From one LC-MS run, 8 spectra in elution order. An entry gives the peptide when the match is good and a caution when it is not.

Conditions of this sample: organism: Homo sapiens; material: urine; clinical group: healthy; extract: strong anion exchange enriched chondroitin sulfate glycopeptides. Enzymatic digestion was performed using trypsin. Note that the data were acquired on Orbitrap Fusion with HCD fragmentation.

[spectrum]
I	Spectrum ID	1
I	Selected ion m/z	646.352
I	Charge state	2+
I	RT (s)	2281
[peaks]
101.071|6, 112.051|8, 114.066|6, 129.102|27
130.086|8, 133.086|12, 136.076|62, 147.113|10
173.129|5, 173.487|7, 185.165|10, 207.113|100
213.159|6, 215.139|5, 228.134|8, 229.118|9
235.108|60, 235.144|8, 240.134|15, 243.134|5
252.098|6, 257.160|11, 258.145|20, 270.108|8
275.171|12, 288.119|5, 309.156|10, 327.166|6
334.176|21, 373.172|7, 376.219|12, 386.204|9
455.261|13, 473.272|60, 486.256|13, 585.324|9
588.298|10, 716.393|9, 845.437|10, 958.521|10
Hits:
* AYVLEKDPTQK	near certain, 99%
Precursor neutral mass: 1290.689 Da
Peak assignments: y1 = 147.113, y2 = 275.171, y3 = 376.219, y4 = 473.272, y5 = 588.298, y6 = 716.393, y7 = 845.437, y8 = 958.521, b2 = 235.108, b3 = 334.176, y1-18 = 129.102, y1-17 = 130.086, y2-18 = 257.160, y2-17 = 258.145, y4-18 = 455.261, a2 = 207.113, internal VL-28 = 185.165, internal VL = 213.159, internal LE-28 = 215.139, internal LE = 243.134, internal PTQ-18 = 309.156, internal PTQ = 327.166, internal EKD = 373.172, internal LEKD = 486.256, imm. Q = 101.071, imm. Y = 136.076

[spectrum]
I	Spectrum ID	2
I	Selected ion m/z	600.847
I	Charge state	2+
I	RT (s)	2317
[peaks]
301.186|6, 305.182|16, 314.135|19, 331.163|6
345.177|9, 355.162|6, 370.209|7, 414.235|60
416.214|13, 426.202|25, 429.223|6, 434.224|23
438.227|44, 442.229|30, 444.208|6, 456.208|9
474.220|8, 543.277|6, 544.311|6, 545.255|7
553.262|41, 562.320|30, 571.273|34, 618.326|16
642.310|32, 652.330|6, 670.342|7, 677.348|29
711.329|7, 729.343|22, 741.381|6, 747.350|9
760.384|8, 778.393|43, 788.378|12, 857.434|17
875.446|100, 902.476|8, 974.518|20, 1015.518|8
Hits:
* LIVPTDKEASK	near certain, 99%
Precursor neutral mass: 1199.679 Da
Peak assignments: y3 = 305.182, y4 = 434.224, y5 = 562.320, y6 = 677.348, y7 = 778.393, y8 = 875.446, y8^2 = 438.227, y9 = 974.518, y4-18 = 416.214, y7-18 = 760.384, y8-18 = 857.434, y8-18^2 = 429.223, internal PTD = 314.135, internal TDK = 345.177, internal PTDK = 442.229, internal DKEA = 444.208, internal TDKE = 474.220, internal PTDKE = 571.273, internal PTDKEA = 642.310

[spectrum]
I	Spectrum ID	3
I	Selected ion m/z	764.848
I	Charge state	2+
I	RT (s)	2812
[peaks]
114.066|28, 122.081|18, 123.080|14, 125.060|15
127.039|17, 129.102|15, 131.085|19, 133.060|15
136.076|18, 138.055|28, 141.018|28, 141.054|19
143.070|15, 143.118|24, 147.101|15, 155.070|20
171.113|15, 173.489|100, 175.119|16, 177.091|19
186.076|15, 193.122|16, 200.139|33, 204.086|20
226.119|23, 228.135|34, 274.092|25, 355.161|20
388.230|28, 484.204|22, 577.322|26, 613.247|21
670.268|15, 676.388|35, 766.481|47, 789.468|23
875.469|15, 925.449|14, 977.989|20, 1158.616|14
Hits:
* M(ox)DNNYQM(ox)VLNVR	very likely, 90%
Precursor neutral mass: 1527.681 Da
Peak assignments: y1 = 175.119, y3 = 388.230, y7 = 875.469, imm. Y = 136.076

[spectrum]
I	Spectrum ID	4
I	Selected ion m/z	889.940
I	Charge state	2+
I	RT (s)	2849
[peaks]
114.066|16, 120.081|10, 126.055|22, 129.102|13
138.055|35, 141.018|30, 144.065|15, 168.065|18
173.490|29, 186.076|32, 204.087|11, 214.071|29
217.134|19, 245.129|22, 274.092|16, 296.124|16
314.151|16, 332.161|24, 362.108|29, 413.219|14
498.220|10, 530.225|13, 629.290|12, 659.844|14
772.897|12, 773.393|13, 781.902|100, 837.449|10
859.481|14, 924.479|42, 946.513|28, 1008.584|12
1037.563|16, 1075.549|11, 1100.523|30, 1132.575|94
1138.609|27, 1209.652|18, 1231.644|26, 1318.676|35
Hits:
* DTPFSVGESGWNNLKK	very likely, 90%
Precursor neutral mass: 1777.865 Da
Peak assignments: y7 = 859.481, y8 = 946.513, y9 = 1075.549, y10 = 1132.575, y11 = 1231.644, y12 = 1318.676, y12^2 = 659.844, y14^2 = 781.902, y1-18 = 129.102, y14-18^2 = 772.897, y14-17^2 = 773.393, b3-18 = 296.124, b5-18 = 530.225, b6-18 = 629.290, internal PF-28 = 217.134, internal PF = 245.129, internal PFS-18 = 314.151, internal PFS = 332.161, imm. F = 120.081

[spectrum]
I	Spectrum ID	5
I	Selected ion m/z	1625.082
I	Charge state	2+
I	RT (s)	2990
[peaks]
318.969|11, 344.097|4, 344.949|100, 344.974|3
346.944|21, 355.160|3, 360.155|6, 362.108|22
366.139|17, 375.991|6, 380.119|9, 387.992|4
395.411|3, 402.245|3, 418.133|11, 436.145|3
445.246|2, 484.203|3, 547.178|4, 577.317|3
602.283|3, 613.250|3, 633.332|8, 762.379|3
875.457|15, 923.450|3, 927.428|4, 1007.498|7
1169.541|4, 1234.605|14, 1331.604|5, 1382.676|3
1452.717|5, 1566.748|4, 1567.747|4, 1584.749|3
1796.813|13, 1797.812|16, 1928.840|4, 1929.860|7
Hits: unassigned
Precursor neutral mass: 3248.149 Da

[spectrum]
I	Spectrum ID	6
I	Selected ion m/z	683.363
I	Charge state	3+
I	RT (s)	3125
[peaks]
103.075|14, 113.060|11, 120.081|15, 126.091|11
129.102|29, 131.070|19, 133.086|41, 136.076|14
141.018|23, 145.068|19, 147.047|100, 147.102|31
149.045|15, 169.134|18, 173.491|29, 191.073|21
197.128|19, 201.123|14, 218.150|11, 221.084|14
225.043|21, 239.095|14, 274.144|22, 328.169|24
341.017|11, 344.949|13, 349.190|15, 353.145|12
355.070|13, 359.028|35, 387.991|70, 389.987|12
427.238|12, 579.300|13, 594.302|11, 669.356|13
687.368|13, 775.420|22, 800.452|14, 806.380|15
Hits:
* LKSADATLLSSDAPVMVMAK	very likely, 90%
Precursor neutral mass: 2047.067 Da
Peak assignments: y2 = 218.150, y3 = 349.190, y5 = 579.300, y7 = 775.420, b7 = 687.368, b8 = 800.452, y1-18 = 129.102, y2-17 = 201.123, b7-18 = 669.356

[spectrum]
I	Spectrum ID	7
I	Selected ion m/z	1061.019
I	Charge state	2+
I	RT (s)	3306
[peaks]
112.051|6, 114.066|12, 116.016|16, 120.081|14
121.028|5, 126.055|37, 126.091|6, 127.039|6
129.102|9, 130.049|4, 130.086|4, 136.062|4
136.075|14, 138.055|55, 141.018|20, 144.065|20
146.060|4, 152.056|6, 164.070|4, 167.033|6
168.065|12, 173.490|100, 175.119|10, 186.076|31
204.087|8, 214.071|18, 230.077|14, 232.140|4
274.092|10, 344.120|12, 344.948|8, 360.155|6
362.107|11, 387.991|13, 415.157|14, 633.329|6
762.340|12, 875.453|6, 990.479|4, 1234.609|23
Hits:
* DNNAIVTLGYALNPDGTMNK	toss-up, 60%
Precursor neutral mass: 2120.023 Da
Peak assignments: y7 = 762.340, b2 = 230.077, b3 = 344.120, b4 = 415.157, y1-18 = 129.102, y1-17 = 130.086, imm. Y = 136.075

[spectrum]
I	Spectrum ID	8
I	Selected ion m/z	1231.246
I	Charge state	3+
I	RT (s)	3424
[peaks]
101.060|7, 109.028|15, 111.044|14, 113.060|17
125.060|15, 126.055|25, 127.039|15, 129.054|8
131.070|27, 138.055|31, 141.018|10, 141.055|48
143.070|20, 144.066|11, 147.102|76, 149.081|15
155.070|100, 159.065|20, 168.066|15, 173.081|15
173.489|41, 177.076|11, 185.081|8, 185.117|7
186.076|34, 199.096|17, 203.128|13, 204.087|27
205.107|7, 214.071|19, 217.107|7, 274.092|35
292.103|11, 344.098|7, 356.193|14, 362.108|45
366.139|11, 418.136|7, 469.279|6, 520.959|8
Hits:
* LNQLPAAGIEEMLLSTESYSGANTLNNNSM(ox)FAM(ox)K	long shot, 25%
* LNQLPAAGIEEM(ox)LLSTESYSGANTLNNNSM(ox)FAMK	long shot, 25%
* LNQLPAAGIEEM(ox)LLSTESYSGANTLNNNSMFAM(ox)K	long shot, 10%
Localization is not certain.
Precursor neutral mass: 3690.716 Da
Peak assignments for the first candidate: b3 = 356.193, b4 = 469.279